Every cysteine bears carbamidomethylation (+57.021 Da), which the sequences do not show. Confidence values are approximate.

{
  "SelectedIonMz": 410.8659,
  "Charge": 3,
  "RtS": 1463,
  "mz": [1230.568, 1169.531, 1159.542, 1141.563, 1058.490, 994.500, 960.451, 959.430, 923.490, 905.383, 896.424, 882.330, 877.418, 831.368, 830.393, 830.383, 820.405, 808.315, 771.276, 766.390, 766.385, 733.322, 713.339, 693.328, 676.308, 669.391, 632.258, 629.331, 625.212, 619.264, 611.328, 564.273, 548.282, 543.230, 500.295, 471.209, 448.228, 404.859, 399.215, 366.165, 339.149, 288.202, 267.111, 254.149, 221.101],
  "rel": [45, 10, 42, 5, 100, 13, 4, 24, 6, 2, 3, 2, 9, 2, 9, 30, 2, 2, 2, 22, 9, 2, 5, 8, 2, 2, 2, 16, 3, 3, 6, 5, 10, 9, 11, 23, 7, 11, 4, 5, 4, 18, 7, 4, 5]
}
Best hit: ATVEHEM[Oxidation]ELR (prob. 0.99)
PTMs: oxidation on M7
Calculated mass: 1229.5710 Da
Error: +3.9 ppm
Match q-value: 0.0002
Precursor neutral mass: 1229.576 Da
Identified fragments: b_3-H2O = 254.149, internal EH = 267.111, y_2 = 288.202, precursor-H2O^3 = 404.859, y_7-H2O^2 = 471.209, y_4 = 564.273, y_5-NH3 = 676.308, y_5 = 693.328, y_6-CH4SO = 766.385, y_6 = 830.383, y_7 = 959.430, y_8-CH4SO = 994.500, y_8 = 1058.490, y_9 = 1159.542

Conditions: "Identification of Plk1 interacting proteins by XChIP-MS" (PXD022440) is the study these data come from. This one is from Xenopus laevis. Recorded for this sample: material: chromatin immunoprecipitate from sperm nuclei replicated in egg extract; extract: formaldehyde cross-linked chromatin immunoprecipitation, in-gel tryptic digest. The enzyme used for digestion was trypsin. Instrument for these spectra: TripleTOF 4600.